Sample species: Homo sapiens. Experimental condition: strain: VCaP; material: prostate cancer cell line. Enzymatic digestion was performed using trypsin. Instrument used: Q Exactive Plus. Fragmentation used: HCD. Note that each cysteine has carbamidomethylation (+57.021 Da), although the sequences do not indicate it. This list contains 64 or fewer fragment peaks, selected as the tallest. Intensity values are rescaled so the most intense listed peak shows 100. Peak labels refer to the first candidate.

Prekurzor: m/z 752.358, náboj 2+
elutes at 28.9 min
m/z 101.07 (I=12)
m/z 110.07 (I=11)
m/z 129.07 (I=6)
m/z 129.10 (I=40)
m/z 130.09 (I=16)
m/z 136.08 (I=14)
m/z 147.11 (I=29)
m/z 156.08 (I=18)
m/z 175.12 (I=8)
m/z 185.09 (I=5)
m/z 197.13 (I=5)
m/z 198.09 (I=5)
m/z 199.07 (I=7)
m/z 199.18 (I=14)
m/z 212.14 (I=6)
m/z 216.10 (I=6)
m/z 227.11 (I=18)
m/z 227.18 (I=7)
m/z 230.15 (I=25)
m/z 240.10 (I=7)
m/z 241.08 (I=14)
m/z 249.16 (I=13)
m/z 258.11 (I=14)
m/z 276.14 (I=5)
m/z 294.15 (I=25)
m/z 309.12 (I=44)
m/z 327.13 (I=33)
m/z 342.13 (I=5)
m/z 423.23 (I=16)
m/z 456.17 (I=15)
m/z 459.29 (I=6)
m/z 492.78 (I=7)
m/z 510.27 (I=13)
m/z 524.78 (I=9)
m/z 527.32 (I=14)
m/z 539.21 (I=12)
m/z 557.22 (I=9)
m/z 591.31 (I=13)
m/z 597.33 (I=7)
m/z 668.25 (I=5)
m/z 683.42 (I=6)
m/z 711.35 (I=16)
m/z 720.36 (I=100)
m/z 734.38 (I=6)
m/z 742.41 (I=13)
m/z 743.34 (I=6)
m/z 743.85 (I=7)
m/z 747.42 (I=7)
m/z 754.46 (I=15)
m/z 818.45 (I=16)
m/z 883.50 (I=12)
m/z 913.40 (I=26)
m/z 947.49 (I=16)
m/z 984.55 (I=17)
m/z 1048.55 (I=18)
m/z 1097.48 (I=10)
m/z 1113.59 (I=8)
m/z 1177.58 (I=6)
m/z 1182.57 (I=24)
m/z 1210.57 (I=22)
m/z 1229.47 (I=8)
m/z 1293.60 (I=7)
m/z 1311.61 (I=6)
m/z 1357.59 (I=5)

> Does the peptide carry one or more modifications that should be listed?
Yes, this peptide carries cyclisation to pyroglutamate on the N-terminus and oxidation on M12.

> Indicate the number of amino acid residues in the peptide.
13 residues.

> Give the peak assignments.
147.11  y1 +K
294.15  y2 +M[Oxidation]
591.31  y5 +PSI
747.42  y6 +R
818.45  y7 +A
947.49  y8 +E
1048.55  y9 +T
524.78  y9 2+
1177.58  y10 +E
199.07  b2 +[Gln->pyro-Glu]-QS
327.13  b3 +Q
456.17  b4 +E
557.22  b5 +T
913.40  b8 +EAR
1097.48  b10 +PS
1210.57  b11 +I
1357.59  b12 +M[Oxidation]
129.10  y1-H2O
130.09  y1-NH3
230.15  y2-CH4SO
276.14  y2-H2O
527.32  y5-CH4SO
683.42  y6-CH4SO
754.46  y7-CH4SO
883.50  y8-CH4SO
984.55  y9-CH4SO
492.78  y9-CH4SO 2+
1113.59  y10-CH4SO
309.12  b3-H2O
539.21  b5-H2O
668.25  b6-H2O
1293.60  b12-CH4SO
1182.57  a11
720.36  p-CH4SO 2+
743.34  p-H2O 2+
743.85  p-NH3 2+
101.07  imm(Q)

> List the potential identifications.
1) [Gln->pyro-Glu]-QSQETEARPSIM[Oxidation]K, probability 0.99

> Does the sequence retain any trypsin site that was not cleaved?
The peptide contains none.